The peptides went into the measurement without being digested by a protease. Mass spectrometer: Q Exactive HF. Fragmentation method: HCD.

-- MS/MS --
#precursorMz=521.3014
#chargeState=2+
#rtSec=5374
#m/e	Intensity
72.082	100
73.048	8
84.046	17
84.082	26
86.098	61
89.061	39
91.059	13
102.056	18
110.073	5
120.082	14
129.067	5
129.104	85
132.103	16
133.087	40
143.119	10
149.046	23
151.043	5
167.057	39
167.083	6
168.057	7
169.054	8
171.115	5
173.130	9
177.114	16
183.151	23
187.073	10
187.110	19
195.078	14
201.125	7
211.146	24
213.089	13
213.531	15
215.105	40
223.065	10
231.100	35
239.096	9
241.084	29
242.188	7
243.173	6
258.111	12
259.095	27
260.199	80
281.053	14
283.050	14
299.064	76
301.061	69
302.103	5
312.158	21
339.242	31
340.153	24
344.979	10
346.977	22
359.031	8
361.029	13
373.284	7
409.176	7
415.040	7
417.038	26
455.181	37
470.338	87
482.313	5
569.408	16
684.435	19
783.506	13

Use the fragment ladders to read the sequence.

The neutral mass of the precursor (m/z 521.3014, 2+) is 1040.588 Da.

From the C-terminus, the y series, with water plus one proton (19.018) as its origin:
y1 132.103: +113.085 = L/I
y2 260.199: +128.096 = K
y3 373.284: +113.085 = L/I
y4 470.338: +97.054 = P
y5 569.408: +99.070 = V
y6 684.435: +115.027 = D
y7 783.506: +99.071 = V
End of the y ladder to MH+: 258.09 = perhaps E + E

The steps fix <gap 258.09>VDVPLKL, where a mass stands for residues that they leave open. Each L may be isoleucine.

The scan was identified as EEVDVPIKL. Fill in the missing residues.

EE accounts for the 258.09 gap (calc. 258.085).
Calculated mass 1040.575 Da; observed 1040.588 Da.

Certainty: 99%
What each peak is:
immonium V	72.082
immonium E-H2O	84.046
immonium K-NH3	84.082
immonium L/I	86.098
a1	102.056
y1	132.103
a2	231.100
b2-H2O	241.084
y2-H2O	242.188
y2-NH3	243.173
b2	259.095
y2	260.199
internal-DVP	312.158
internal-PIK	339.242
b3-H2O	340.153
y3	373.284
b4-H2O	455.181
y4	470.338
y5	569.408
y6	684.435
y7	783.506